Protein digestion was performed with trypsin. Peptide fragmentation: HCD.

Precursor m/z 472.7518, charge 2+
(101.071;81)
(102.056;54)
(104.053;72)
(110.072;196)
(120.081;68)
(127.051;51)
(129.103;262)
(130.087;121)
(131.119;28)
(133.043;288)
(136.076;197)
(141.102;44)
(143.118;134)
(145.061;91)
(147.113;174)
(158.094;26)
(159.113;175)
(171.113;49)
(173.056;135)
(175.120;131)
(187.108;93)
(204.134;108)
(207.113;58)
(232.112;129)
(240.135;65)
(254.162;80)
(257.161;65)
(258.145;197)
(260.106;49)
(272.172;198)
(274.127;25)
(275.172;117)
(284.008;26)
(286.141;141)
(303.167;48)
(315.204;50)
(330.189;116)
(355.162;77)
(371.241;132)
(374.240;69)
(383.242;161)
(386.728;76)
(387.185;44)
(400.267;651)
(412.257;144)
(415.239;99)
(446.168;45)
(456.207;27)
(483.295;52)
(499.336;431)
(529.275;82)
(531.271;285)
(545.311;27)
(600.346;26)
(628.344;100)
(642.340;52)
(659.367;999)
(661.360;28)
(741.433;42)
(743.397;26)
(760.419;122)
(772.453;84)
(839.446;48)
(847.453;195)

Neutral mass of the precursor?
943.489 Da [(m/z − 1.00728) × 2].

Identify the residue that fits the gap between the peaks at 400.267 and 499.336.
A gap of 99.069 fits valine (V), residue mass 99.068.

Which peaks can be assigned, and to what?
147.113 -> y1, 400.267 -> y3, 499.336 -> y4, 659.367 -> y5, 330.189 -> y5++, 772.453 -> y6, 386.728 -> y6++, 415.239 -> y7++, 173.056 -> b2, 286.141 -> b3, 446.168 -> b4, 129.103 -> y1-H2O, 130.087 -> y1-NH3, 383.242 -> y3-NH3, 642.340 -> y5-NH3, 145.061 -> a2, 258.145 -> a3, 143.118 -> internal GL-CO, 171.113 -> internal GL, 232.112 -> internal C(cam)V-CO, 254.162 -> internal PR, 260.106 -> internal C(cam)V, 133.043 -> C(cam) immonium

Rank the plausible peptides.
1) DGLC(cam)VPRK, very high, 99%

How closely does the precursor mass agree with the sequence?
The expected m/z is 472.7527, making the error -2.0 ppm.

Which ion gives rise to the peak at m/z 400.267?
The annotation at m/z 400.267 is y3, which stands for the last 3 residues (PRK), charge 1+.

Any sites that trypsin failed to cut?
Missed cleavages: 1; C-terminal to R7.